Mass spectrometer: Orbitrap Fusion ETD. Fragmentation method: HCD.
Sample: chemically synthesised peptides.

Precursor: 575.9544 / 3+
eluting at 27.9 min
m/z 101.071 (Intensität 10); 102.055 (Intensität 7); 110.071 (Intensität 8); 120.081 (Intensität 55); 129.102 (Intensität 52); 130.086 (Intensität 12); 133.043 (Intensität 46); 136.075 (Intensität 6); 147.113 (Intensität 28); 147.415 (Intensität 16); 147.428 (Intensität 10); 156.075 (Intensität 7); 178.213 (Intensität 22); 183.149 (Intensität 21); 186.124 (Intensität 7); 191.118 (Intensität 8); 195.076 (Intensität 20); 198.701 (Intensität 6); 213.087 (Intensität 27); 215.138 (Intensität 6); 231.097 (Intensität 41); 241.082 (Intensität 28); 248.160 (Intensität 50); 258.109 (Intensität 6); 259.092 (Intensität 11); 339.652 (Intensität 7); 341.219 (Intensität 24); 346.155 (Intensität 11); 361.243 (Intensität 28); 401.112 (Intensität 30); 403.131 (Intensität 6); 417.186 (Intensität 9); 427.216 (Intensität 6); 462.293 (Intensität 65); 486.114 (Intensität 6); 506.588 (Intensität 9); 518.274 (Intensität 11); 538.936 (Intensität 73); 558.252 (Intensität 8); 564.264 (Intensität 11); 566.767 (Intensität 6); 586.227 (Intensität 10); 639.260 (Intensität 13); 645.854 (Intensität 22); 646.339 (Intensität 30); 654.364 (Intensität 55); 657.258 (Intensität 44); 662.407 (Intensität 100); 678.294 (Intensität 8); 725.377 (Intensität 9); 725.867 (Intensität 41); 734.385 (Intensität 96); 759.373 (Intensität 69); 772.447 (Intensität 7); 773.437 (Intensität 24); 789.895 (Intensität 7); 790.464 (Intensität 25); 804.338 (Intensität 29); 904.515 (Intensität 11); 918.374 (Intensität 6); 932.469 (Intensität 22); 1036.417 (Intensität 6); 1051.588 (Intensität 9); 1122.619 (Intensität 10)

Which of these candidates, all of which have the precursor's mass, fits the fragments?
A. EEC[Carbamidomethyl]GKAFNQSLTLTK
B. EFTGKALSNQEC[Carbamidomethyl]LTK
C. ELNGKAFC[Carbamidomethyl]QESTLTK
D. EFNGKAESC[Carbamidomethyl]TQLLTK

Option A, EEC[Carbamidomethyl]GKAFNQSLTLTK. Count the b and y ions that match: 12 for A, 5 for B, 4 for C and 4 for D.

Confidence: near certain
Peak assignments:
| m/z | ion |
|---|---|
| 101.071 | Q immonium |
| 102.055 | a1 |
| 120.081 | F immonium |
| 129.102 | y1-H2O |
| 130.086 | y1-NH3 |
| 133.043 | C(cam) immonium |
| 147.113 | y1 |
| 186.124 | internal-GK |
| 215.138 | internal-LT |
| 231.097 | a2 |
| 241.082 | b2-H2O |
| 248.160 | y2 |
| 259.092 | b2 |
| 346.155 | internal-C[Carbamidomethyl]GK |
| 361.243 | y3 |
| 401.112 | b3-H2O |
| 417.186 | internal-C[Carbamidomethyl]GKA |
| 462.293 | y4 |
| 586.227 | b5-H2O |
| 645.854 | y12-NH3^2 |
| 654.364 | y12^2 |
| 657.258 | b6-H2O |
| 662.407 | y6 |
| 725.377 | y13-H2O^2 |
| 725.867 | y13-NH3^2 |
| 734.385 | y13^2 |
| 772.447 | y7-H2O |
| 773.437 | y7-NH3 |
| 789.895 | y14-H2O^2 |
| 790.464 | y7 |
| 804.338 | b7-H2O |
| 904.515 | y8 |
| 918.374 | b8-H2O |
| 1051.588 | y9 |
| 1122.619 | y10 |